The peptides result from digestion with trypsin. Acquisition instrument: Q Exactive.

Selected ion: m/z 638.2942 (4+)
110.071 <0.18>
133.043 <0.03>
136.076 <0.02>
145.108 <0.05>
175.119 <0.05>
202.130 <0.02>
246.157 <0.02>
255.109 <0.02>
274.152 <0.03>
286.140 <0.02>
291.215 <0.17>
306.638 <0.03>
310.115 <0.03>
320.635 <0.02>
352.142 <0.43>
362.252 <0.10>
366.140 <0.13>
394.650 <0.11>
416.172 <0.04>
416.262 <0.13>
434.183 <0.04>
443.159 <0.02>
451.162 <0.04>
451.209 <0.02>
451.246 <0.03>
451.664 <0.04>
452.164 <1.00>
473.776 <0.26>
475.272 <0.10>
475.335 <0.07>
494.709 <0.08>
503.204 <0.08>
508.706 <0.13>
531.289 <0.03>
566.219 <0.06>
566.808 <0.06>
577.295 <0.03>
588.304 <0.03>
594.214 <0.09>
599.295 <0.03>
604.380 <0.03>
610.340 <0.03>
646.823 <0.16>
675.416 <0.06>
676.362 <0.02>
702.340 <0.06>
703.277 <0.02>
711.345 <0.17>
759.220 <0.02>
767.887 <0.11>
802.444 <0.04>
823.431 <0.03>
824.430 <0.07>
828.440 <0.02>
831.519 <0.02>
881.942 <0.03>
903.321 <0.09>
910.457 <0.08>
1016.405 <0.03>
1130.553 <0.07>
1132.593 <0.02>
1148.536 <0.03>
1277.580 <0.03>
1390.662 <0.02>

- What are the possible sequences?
  [+144.1021]-EC[+57.0215]C[+57.0215]HGDLLEC[+57.0215]ADDRAELAK[+144.1021]
Conf.: 99%
Runners-up: none close

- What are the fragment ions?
  110.07: imm. H, 133.04: imm. C(cam), 145.11: cleaved tag, 246.16: a1, 274.15: b1, 286.14: int GDL, 291.22: y1, 310.12: int HGD, 362.25: y2, 366.14: b4(2+), 394.65: b5(2+), 416.17: b2-H2O, 416.26: y6(2+), 434.18: b2, 443.16: b6-H2O(2+), 452.16: b6(2+), 473.78: y7(2+), 475.34: y3, 508.71: b7(2+), 531.29: y8(2+), 566.22: a3, 566.81: y9(2+), 594.21: b3, 604.38: y4, 646.82: y10(2+), 675.42: y5, 702.34: y11-H2O(2+), 711.35: y11(2+), 767.89: y12(2+), 824.43: y13(2+), 831.52: y6, 881.94: y14(2+), 903.32: b6, 910.46: y15(2+), 1016.41: b7